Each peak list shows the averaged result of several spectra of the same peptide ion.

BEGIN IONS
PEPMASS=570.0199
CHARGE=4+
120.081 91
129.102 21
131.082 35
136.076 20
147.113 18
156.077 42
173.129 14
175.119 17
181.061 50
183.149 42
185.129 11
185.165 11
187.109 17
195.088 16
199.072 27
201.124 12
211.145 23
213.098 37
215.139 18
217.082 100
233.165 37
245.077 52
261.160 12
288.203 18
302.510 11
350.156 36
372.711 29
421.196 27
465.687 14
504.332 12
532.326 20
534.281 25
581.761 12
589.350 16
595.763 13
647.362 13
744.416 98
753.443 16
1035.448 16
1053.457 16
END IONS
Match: DEFIYHEMMTHVPLLAHGH
Probability: 90%
Modified residues: none
Elemental formula: C103H149N27O28S2
Intensity explained: 67%
From protein: Polyamine aminopropyltransferase (speE, P09158)
Ions assigned: 156.077: y1, 213.098: y2, 350.156: y3, 421.196: y4, 534.281: y5, 647.362: y6, 744.416: y7, 372.711: y7^2+, 245.077: b2, 195.088: y2-H2O, 217.082: a2, 183.149: int(PL-CO), 185.129: int(LA), 211.145: int(PL), 233.165: int(FI-CO), 261.160: int(FI), 532.326: int(PLLAH), 589.350: int(PLLAHG), 120.081: Imm-F, 136.076: Imm-Y

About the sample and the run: The sample derives from Escherichia coli. Fragmented using HCD.